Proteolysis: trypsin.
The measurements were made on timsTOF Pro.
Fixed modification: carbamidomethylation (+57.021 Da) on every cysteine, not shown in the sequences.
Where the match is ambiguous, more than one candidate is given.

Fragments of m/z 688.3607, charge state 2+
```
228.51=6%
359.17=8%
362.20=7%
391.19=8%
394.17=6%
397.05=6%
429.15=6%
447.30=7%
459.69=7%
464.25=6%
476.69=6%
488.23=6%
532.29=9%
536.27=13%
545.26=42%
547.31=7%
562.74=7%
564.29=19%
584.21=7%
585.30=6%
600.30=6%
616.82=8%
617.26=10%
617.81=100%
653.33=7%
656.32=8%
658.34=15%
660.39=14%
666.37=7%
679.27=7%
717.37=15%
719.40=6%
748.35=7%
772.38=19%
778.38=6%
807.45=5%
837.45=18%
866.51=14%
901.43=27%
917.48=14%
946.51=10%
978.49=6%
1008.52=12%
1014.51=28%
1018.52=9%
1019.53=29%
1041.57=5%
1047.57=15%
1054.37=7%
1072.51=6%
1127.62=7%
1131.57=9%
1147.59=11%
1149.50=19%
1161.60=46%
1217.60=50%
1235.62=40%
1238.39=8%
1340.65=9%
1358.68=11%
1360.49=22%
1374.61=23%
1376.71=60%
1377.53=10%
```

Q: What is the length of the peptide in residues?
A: 12 amino acid residues.

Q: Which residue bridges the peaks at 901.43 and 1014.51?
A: gap=113.08; residue=leucine or isoleucine (L/I); residue mass=113.08

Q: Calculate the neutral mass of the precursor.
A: 1374.707 Da, which is the difference m/z − 1.00728 multiplied by 2.

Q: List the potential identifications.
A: FTLLENLPDASR
How sure: 99%

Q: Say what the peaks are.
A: 362.20 b3, 545.26 y5, 564.29 y10(2+), 658.34 y6, 772.38 y7, 901.43 y8, 1014.51 y9